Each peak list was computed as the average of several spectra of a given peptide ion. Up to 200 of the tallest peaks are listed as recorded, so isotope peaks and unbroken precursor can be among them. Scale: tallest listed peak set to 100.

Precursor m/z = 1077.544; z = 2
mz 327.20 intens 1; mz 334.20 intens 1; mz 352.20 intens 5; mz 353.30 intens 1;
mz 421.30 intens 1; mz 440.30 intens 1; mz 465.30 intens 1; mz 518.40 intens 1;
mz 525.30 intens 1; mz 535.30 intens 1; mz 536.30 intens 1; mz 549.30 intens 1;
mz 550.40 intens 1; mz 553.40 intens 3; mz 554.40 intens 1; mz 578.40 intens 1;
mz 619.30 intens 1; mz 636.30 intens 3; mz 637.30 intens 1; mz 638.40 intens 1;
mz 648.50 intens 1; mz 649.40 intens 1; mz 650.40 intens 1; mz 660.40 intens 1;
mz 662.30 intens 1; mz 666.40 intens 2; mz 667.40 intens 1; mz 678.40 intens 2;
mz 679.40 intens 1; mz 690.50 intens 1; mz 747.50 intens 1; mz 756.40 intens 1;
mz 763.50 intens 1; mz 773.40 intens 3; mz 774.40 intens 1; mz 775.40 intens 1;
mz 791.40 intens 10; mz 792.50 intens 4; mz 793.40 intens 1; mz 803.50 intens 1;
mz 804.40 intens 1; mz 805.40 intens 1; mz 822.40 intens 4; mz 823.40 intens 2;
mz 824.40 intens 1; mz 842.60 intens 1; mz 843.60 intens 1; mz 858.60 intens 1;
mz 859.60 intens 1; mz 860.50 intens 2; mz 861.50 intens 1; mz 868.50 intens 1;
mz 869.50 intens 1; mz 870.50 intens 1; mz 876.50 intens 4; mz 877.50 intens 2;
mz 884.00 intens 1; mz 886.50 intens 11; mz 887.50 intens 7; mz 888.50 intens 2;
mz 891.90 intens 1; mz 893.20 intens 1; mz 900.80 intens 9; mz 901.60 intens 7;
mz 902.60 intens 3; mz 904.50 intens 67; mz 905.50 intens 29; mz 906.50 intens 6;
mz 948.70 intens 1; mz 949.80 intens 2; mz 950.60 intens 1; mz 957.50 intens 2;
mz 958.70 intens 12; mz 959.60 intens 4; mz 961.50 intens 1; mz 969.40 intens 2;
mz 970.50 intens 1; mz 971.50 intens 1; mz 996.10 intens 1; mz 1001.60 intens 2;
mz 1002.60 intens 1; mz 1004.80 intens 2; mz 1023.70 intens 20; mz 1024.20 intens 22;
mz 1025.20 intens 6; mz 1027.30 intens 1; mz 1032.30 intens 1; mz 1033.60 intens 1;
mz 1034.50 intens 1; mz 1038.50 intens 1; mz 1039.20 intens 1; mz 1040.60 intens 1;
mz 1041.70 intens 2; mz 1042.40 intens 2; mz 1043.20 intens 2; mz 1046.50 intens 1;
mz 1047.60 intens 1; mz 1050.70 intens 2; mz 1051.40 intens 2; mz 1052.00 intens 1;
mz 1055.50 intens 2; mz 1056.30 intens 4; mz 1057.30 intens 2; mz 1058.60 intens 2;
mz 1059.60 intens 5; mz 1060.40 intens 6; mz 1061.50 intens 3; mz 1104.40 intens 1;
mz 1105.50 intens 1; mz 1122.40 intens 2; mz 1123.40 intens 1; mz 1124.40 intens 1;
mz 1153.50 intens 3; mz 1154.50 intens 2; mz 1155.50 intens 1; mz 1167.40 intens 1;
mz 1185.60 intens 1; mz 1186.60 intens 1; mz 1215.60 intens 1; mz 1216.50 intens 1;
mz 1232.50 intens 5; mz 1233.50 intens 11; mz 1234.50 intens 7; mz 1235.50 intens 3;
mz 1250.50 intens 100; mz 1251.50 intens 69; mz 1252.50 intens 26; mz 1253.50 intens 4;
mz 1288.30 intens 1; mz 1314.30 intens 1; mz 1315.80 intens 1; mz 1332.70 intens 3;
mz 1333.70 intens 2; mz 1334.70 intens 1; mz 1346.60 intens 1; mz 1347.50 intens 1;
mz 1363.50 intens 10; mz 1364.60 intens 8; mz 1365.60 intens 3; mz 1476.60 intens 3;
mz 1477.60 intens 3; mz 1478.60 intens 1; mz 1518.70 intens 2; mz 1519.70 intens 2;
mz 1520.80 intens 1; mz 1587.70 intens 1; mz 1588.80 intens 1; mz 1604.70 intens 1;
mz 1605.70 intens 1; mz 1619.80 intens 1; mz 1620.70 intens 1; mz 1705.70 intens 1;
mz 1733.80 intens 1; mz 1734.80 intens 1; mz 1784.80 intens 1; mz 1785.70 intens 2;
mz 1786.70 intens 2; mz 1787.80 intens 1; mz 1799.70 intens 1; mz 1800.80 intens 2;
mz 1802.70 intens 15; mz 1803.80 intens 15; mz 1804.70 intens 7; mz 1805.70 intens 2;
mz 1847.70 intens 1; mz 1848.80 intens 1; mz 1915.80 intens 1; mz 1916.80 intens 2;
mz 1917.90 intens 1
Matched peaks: {"636.30": "y5", "822.40": "y6 +W", "969.40": "y7 +F", "1056.30": "y8 +S", "1153.50": "y9 +P", "1250.50": "y10 +P", "1363.50": "y11 +L", "1476.60": "y12 +L", "1802.70": "y15 +PTQ", "958.70": "y16^2+ +L", "352.20": "b3 +THL", "678.40": "b6 +PTQ", "791.40": "b7 +L", "904.50": "b8 +L", "1332.70": "b12", "1518.70": "b13 +W", "1232.50": "y10-18", "1233.50": "y10-17", "773.40": "b7-18", "886.50": "b8-18", "876.50": "a8", "353.30": "b3 iso1", "637.30": "y5 iso1", "679.40": "b6 iso1", "792.50": "b7 iso1", "823.40": "y6 iso1", "905.50": "b8 iso1", "970.50": "y7 iso1", "1057.30": "y8 iso1", "1154.50": "y9 iso1", "1234.50": "y10-17 iso1", "1251.50": "y10 iso1", "1333.70": "b12 iso1", "1364.60": "y11 iso1", "1477.60": "y12 iso1", "1519.70": "b13 iso1", "1803.80": "y15 iso1"}
Interpretation: THLPTQLLPPSFWTNNC(+57.02)K, probability 99%
Modified residues: carbamidomethylation on C17; Chemical formula: C98H148N26O27S; Stretches of unproven order: T1-H2, P4-Q6, T14-K18

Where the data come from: The sample comes from Rattus norvegicus. Tandem mass spectra were obtained by CID. Fragment m/z values are accurate only to about 0.5.